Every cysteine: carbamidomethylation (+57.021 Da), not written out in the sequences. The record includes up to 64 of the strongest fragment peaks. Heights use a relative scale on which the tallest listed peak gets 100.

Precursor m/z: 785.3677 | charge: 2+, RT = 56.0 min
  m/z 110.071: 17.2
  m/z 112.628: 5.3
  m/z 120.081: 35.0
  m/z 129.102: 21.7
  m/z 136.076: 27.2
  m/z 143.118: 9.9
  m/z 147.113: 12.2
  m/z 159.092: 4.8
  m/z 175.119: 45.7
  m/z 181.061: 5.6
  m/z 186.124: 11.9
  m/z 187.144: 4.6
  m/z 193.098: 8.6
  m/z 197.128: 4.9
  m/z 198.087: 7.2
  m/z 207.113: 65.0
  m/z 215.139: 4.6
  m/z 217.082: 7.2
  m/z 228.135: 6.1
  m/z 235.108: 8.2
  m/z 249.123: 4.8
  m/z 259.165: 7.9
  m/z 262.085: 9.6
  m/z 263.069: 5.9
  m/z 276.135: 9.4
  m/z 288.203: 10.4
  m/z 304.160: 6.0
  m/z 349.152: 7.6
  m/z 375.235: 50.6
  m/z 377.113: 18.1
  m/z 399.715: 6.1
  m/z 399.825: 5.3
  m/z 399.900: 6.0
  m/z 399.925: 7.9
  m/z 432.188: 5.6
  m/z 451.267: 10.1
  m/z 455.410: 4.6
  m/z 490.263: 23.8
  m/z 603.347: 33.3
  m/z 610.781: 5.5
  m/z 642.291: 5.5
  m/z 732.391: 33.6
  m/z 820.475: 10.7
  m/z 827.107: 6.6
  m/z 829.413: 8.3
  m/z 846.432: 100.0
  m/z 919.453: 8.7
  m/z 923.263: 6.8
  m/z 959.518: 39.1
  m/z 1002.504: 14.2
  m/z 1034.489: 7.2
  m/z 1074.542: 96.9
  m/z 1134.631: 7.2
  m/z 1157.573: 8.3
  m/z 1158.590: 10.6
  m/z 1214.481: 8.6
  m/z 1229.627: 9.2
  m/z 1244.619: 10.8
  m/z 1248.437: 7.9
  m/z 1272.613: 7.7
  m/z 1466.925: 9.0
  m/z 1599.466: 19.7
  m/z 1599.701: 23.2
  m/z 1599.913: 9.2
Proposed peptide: SFNM(+15.99)DLNELDSIR
Conf.: confident
Competing matches: none
Modifications: oxidation on M4
Calculated monoisotopic mass: 1568.7141 Da
Error: +4.3 ppm
Share of listed intensity explained: 59%
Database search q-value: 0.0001
Species: Schistosoma mansoni
Residues whose order the peaks leave open: S1-F2
Peaks accounted for: 846.43 y7; 1074.54 y9; 207.11 a2; 375.24 y3; 175.12 y1; 959.52 y8; 120.08 imm F; 732.39 y6; 603.35 y5; 490.26 y4; 377.11 internal NM(+15.99)D; 288.20 y2; 262.09 internal NM(+15.99); 829.41 y7-NH3; 235.11 b2; 349.15 b3; 228.14 internal LN; 263.07 internal M(+15.99)D; 432.19 b4-CH4SO

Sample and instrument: Sample source (organism): Schistosoma mansoni. The digesting enzyme was trypsin.